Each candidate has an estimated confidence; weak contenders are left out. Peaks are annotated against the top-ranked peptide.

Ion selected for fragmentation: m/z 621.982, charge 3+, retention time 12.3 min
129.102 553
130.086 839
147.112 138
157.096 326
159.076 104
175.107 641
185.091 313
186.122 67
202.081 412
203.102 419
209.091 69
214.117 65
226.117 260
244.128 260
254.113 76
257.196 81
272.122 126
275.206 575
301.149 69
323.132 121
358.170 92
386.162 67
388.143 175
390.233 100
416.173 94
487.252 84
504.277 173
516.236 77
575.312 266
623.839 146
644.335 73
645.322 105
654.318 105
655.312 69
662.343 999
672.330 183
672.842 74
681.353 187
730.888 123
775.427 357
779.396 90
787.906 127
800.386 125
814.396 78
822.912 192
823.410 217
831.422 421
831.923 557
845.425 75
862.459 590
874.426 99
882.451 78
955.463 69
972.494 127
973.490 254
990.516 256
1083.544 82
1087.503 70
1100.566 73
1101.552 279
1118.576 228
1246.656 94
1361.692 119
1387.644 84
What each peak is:
147.112,y(1)+ +K
275.206,y(2)+ +K
390.233,y(3)+ +D
504.277,y(4)+ +N
575.312,y(5)+ +A
662.343,y(6)+ +S
775.427,y(7)+ +L
862.459,y(8)+ +S
990.516,y(9)+ +Q
1118.576,y(10)+ +Q
623.839,y(11)++ +K
1361.692,y(12)+ +D
681.353,y(12)++
730.888,y(13)++ +V
787.906,y(14)++ +N
831.422,y(15)++ +S
203.102,b(2)+ +TT
874.426,b(8)+
645.322,b(12)++
129.102,y(1)-H2O+
130.086,y(1)-NH3+
257.196,y(2)-H2O+
487.252,y(4)-NH3+
244.128,y(4)-NH3++
644.335,y(6)-H2O+
845.425,y(8)-NH3+
973.490,y(9)-NH3+
1100.566,y(10)-H2O+
1101.552,y(10)-NH3+
672.842,y(12)-NH3++
779.396,y(14)-NH3++
822.912,y(15)-NH3++
185.091,b(2)-H2O+
272.122,b(3)-H2O+
386.162,b(4)-H2O+
175.107,a(2)+
159.076,int SA
186.122,int NV-CO
202.081,int SN
214.117,int NV
301.149,int SNV
358.170,int NDK
388.143,int SAND
416.173,int SNVD
823.410,y(15)-NH3++ 13C
831.923,y(15)++ 13C
Rank 1: TTSNVDKQQSLSANDKK
Assignment confidence: 0.99
Could also be: none found
Modified residues: none
Molecular formula: C75H130N24O31
Bond coverage: 15 of 16
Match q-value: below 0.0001
Protein: DLG1 (MEDL_20733, A0A8S3RHZ5)
Protein positions: 623-639
Organism: Mytilus edulis
Precursor neutral mass: 1862.924 Da

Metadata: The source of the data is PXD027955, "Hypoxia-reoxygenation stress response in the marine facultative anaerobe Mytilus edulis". The biological material was derived from Mytilus edulis. Experimental condition: material: digestive gland mitochondria; extract: phosphoprotein enrichment; treatment: normoxic control. Protease used: trypsin. Recorded on Q Exactive.